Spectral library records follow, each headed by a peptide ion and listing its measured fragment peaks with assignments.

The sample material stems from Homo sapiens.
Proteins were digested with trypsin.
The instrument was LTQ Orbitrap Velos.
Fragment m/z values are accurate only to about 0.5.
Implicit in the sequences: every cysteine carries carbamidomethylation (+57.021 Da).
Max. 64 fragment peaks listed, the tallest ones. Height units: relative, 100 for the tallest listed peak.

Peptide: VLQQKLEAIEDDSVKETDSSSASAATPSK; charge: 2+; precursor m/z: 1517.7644
[711.59] 21
[761.42] 10
[784.26] 13
[813.32] 10
[819.81] 9
[839.44] 18 [b7+]
[908.80] 10
[910.53] 15 [b8+]
[920.24] 17
[940.08] 11
[968.60] 10
[974.75] 15
[993.41] 67 [y11+]
[994.28] 17 [y11+ 13C]
[1000.29] 14
[1023.34] 19 [b9+]
[1024.29] 9 [b9+ 13C]
[1100.80] 11
[1113.36] 15
[1118.25] 21
[1136.33] 20
[1148.48] 10
[1153.34] 14
[1184.54] 11
[1187.74] 13
[1189.10] 13
[1209.89] 12
[1210.55] 17
[1249.71] 11
[1267.34] 30 [b11+]
[1268.91] 14
[1285.60] 10
[1316.20] 14
[1321.69] 32
[1322.63] 16
[1338.29] 19 [y14+]
[1343.97] 56
[1351.41] 9
[1352.57] 52 [b26++]
[1382.50] 46 [b12+]
[1383.60] 13 [b12+ 13C]
[1421.34] 11
[1422.84] 9
[1435.85] 11
[1444.89] 18
[1446.03] 10
[1454.04] 74
[1466.54] 22 [y15+]
[1469.89] 11
[1478.28] 16
[1490.85] 26
[1499.79] 100
[1500.61] 20
[1551.01] 10
[1568.76] 17 [b14+]
[1634.65] 21 [y17-H2O+]
[1652.61] 85 [y17+]
[1653.73] 31 [y17+ 13C]
[1731.75] 12
[1749.49] 18
[1767.84] 83 [y18+]
[1864.73] 17 [y19-H2O+]
[1882.60] 21 [y19+]
[1883.64] 27 [y19+ 13C]
Confidence: firm